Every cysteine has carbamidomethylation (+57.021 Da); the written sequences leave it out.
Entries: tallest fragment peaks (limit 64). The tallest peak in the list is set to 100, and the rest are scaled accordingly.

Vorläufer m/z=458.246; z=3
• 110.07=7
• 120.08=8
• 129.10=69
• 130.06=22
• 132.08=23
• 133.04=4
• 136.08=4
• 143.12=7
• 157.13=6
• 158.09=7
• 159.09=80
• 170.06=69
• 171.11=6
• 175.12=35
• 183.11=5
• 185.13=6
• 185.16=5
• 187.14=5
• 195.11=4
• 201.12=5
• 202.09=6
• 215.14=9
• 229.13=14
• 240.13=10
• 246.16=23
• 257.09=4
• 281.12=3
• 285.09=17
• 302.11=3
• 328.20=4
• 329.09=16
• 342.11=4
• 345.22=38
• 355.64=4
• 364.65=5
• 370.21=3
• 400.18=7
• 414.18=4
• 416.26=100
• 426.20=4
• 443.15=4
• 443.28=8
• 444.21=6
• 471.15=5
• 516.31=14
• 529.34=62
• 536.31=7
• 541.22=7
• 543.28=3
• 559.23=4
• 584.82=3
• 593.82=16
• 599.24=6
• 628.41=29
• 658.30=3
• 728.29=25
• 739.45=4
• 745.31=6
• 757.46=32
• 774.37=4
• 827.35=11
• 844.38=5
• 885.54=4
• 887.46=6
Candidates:
1. WDGEKEVLAVAR: 99%
Explained intensity: 60%
Source protein: Matrix remodeling-associated protein 8 (MXRA8, Q9BRK3)
Residues: 167-178
Organism: Homo sapiens
Measured neutral mass: 1371.716 Da
Order taken from the database: G3-E4
Ion assignments: 175.12 [y_1] | 246.16 [y_2] | 345.22 [y_3] | 416.26 [y_4] | 529.34 [y_5] | 628.41 [y_6] | 757.46 [y_7] | 885.54 [y_8] | 443.28 [y_8²⁺] | 536.31 [y_10²⁺] | 593.82 [y_11²⁺] | 745.31 [b_6] | 844.38 [b_7] | 158.09 [y_1-NH3] | 229.13 [y_2-NH3] | 328.20 [y_3-NH3] | 739.45 [y_7-H2O] | 584.82 [y_11-H2O²⁺] | 599.24 [b_5-NH3] | 728.29 [b_6-NH3] | 364.65 [b_6-NH3²⁺] | 827.35 [b_7-NH3] | 414.18 [b_7-NH3²⁺] | 143.12 [internal-AV-CO] | 157.13 [internal-LA-CO] | 171.11 [internal-AV] | 185.13 [internal-LA] | 444.21 [internal-GEKE] | 159.09 [W immonium]

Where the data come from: The sample was prepared from Homo sapiens. Fragmentation mode: HCD.